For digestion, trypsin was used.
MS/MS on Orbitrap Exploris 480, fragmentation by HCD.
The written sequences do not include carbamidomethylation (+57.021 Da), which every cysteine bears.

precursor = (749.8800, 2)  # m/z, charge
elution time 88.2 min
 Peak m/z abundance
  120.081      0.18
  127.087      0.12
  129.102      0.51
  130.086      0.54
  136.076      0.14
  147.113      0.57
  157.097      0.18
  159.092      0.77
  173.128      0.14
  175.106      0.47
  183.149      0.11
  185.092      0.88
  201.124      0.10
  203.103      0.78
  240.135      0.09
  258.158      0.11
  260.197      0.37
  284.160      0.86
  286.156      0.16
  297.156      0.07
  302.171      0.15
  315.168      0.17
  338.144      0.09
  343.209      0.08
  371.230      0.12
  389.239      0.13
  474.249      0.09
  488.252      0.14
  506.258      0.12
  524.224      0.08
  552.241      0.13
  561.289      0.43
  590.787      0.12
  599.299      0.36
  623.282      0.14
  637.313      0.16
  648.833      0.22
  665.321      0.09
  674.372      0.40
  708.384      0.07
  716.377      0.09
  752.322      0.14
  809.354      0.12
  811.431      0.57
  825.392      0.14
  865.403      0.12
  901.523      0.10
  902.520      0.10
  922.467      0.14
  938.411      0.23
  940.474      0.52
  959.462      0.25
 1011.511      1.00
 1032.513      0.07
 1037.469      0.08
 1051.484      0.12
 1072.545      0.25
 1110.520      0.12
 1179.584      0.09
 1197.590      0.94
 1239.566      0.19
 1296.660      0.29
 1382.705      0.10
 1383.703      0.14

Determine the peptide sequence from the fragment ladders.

The precursor at m/z 749.8800, charge 2+, has a neutral mass of 1497.745 Da.

y ions read from the C-terminal end; the starting point is water plus a proton (19.018):
y1 147.113: +128.095 = K
y2 260.197: +113.084 = L/I
y3 389.239: +129.042 = E
y5 561.289: +172.050 = a mass that would fit D + G
y6 674.372: +113.083 = L/I
y7 811.431: +137.059 = H
y8 940.474: +129.043 = E
y9 1011.511: +71.037 = A
y10 1197.590: +186.079 = W
y11 1296.660: +99.070 = V
MH+ exceeds the last y ion by 202.09, corresponding to a mass that would fit A + M, or T + T

b series read N-terminus first; origin at a proton (1.007):
b2 203.103: +202.096 = a mass that would fit A + M, or T + T
b3 302.171: +99.068 = V
b4 488.252: +186.081 = W
b ion 825.392: +337.140 = an unassigned stretch
b ion 1110.520: +285.128 = a mass that would fit E + R, or V + W
b ion 1239.566: +129.046 = E
Gap between the last b ion and the whole peptide (MH+, less water): 241.18 = a mass that would fit K + L/I

Putting the steps together: [202.096 Da]VWAEHL[172.050 Da]ELK. This is not a full sequence. Mass does not tell L from I, so L stands for either.

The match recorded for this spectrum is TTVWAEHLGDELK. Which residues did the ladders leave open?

TT accounts for the 202.096 gap (calc. 202.095).
GD accounts for the 172.050 gap (calc. 172.048).
Whole peptide: calculated 1497.746 Da, measured 1497.745.

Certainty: firm
Fragment ions:
m/z 129.102: y1-H2O
m/z 130.086: y1-NH3
m/z 147.113: y1
m/z 159.092: imm(W)
m/z 173.128: internal TV-CO
m/z 175.106: a2
m/z 185.092: b2-H2O
m/z 201.124: internal TV
m/z 203.103: b2
m/z 258.158: internal VW-CO
m/z 260.197: y2
m/z 284.160: b3-H2O
m/z 286.156: internal VW
m/z 302.171: b3
m/z 338.144: internal AEH
m/z 371.230: y3-H2O
m/z 389.239: y3
m/z 488.252: b4
m/z 506.258: y9²⁺
m/z 524.224: internal WAEH
m/z 561.289: y5
m/z 590.787: y10-NH3²⁺
m/z 599.299: y10²⁺
m/z 648.833: y11²⁺
m/z 674.372: y6
m/z 811.431: y7
m/z 825.392: b7
m/z 922.467: y8-H2O
m/z 940.474: y8
m/z 1011.511: y9
m/z 1110.520: b10
m/z 1179.584: y10-H2O
m/z 1197.590: y10
m/z 1239.566: b11
m/z 1296.660: y11